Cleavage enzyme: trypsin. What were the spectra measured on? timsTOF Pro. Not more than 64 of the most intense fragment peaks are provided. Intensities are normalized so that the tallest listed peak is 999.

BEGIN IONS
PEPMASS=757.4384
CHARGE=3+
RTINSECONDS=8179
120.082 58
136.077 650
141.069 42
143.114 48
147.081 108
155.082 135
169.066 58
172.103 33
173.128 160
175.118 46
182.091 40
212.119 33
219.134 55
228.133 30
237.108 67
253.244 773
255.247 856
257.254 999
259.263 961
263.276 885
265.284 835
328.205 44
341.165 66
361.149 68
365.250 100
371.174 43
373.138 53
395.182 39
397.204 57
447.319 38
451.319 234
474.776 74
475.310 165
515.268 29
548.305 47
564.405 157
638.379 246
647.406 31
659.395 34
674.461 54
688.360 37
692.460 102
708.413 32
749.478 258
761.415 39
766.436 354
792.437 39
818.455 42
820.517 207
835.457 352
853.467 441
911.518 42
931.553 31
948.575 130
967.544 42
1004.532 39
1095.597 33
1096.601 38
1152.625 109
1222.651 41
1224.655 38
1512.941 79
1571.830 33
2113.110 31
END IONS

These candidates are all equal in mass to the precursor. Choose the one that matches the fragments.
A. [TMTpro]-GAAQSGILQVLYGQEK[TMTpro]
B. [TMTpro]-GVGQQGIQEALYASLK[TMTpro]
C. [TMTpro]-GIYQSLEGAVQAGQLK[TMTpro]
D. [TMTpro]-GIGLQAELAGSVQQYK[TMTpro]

Final answer: C, [TMTpro]-GIYQSLEGAVQAGQLK[TMTpro].

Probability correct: 99%
Peak identities: {"imm. Y": 136.077, "GAV internal": 228.133, "a2": 447.319, "y1": 451.319, "y2": 564.405, "b3": 638.379, "y3": 692.460, "y4": 749.478, "b4": 766.436, "y5": 820.517, "b5-H2O": 835.457, "b5": 853.467, "y6-NH3": 931.553, "y6": 948.575, "b7": 1095.597, "b7 isotope": 1096.601, "b8": 1152.625}